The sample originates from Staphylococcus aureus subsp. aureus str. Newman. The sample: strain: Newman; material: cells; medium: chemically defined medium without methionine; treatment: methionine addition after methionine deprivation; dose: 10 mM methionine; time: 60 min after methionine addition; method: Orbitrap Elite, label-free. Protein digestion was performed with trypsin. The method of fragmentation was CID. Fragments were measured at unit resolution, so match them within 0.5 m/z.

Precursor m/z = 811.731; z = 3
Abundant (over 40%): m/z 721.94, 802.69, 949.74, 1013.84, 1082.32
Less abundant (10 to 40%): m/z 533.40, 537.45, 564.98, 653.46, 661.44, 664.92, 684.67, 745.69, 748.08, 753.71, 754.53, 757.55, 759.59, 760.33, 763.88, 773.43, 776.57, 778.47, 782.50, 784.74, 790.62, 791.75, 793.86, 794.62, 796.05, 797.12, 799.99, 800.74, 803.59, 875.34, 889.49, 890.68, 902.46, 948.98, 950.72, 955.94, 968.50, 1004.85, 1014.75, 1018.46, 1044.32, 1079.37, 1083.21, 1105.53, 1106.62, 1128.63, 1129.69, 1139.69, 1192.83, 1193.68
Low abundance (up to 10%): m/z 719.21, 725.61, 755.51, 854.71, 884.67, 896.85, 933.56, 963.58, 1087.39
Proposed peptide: (+57.02)-VNHEFESLDLSSEVEKGESIK
Match confidence: tentative, 40%
Also possible: VNH(+57.02)EFESLDLSSEVEKGESIK (speculative, 20%)
Neutral mass: 2432.171 Da
Fragment annotation for the first candidate: y(5) = 533.40, y(6) = 661.44, y(7) = 790.62, y(8) = 889.49, y(9) = 1018.46, y(10) = 1105.53, y(11) = 1192.83, y(17) 2+ = 948.98, y(18) 2+ = 1013.84, y(19) 2+ = 1082.32, y(19) 3+ = 721.94, b(4) = 537.45, b(9) = 1128.63, b(9) 2+ = 564.98, b(11) 2+ = 664.92, b(18) 2+ = 1044.32, y(7) isotope = 791.75, y(10) isotope = 1106.62, b(9) isotope = 1129.69